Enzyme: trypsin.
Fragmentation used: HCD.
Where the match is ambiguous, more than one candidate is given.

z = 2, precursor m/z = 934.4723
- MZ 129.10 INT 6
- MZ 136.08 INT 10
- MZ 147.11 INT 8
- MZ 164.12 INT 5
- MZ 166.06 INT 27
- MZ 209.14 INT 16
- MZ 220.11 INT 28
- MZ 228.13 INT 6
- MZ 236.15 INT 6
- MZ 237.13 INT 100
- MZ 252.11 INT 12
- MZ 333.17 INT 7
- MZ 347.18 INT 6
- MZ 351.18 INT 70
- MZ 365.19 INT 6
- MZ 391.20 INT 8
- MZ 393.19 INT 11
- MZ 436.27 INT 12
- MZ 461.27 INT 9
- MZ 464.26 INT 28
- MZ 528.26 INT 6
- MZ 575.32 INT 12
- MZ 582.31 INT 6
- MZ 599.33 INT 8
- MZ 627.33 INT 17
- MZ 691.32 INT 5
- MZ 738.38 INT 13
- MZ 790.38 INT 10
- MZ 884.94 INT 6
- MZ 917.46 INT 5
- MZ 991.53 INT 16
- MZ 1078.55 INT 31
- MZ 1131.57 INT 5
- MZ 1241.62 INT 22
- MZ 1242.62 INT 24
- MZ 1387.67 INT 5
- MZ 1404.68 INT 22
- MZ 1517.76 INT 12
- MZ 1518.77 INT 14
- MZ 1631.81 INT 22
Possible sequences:
* VHNLYYSGPVYNNTVK - high, 99%
Formula: C86H126N22O25
Bonds covered: 11 of 15
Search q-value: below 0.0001
Neutral mass: 1866.930 Da
Order not shown by the fragments: G8-V10, N13-V15
What each peak is: y1 = 147.11, y4 = 461.27, y5 = 575.32, y6 = 738.38, y9 = 991.53, y10 = 1078.55, y11 = 1241.62, y12 = 1404.68, y13 = 1517.76, y14 = 1631.81, y15++ = 884.94, b2 = 237.13, b3 = 351.18, b4 = 464.26, b5 = 627.33, b6 = 790.38, y1-H2O = 129.10, b3-H2O = 333.17, a2 = 209.14, a4 = 436.27, a5 = 599.33, internal NL = 228.13, internal HN = 252.11, internal HNL = 365.19, internal NLY = 391.20, internal HNLY = 528.26, imm. Y = 136.08, y11 isotope = 1242.62, y13 isotope = 1518.77